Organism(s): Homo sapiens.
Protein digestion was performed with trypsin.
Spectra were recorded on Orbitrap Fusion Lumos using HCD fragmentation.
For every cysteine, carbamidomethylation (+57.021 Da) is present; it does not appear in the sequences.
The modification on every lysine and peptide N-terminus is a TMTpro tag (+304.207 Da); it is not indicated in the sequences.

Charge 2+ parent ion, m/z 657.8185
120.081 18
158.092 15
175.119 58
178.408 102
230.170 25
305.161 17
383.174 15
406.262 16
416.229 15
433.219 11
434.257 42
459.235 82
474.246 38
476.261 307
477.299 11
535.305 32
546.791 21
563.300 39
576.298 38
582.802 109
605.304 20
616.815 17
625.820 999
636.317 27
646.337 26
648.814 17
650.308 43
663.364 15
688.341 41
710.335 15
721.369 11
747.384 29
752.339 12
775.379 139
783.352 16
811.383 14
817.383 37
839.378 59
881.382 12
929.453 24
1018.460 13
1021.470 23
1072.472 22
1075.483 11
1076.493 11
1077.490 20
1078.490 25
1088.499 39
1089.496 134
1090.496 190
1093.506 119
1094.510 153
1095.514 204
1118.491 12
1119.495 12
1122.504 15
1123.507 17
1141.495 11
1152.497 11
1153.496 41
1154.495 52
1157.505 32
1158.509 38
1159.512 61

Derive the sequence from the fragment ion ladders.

Precursor at m/z 657.8185 and 2+, hence neutral mass 1313.622 Da.

Start at 19.018 (water plus a proton) and follow the y series from the C-terminus:
y1 175.119: +156.101 = R
y(n) 476.261: +301.142 = an open gap
y(n) 605.304: +129.043 = E
y(n) 752.339: +147.035 = M(+15.99)
y(n) 881.382: +129.043 = E
Remainder from the last y ion to MH+: 433.25 = E with the terminal +304.21

In the b series, reading runs from the N-terminus and begins at a proton (1.007):
b1 434.257: +433.250 = E with the terminal +304.21
b2 563.300: +129.043 = E
b3 710.335: +147.035 = M(+15.99)
b4 839.378: +129.043 = E

The steps fix EEM(ox)E[301.142 Da]R, where a mass stands for residues that they leave open.

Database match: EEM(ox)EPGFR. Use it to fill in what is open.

PGF accounts for the 301.142 gap (calc. 301.143).
The whole peptide comes to 1313.625 Da, against 1313.622 measured.

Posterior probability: 0.99
What each peak is:
y1 175.119
y4 476.261
y5 605.304
y6 752.339
y7 881.382
b1 434.257
b2 563.300
b3 710.335
b4 839.378
y1-NH3 158.092
y2-NH3 305.161
y4-NH3 459.235
y6-CH4SO 688.341
y7-CH4SO 817.383
b3-CH4SO 646.337
b4-CH4SO 775.379
b6-CH4SO 929.453
b7-H2O 1122.504
a1 406.262
a2 535.305
a4 811.383
precursor-CH4SO 2+ 625.820
precursor-H2O 2+ 648.814
imm. F 120.081
b7-H2O M+1 1123.507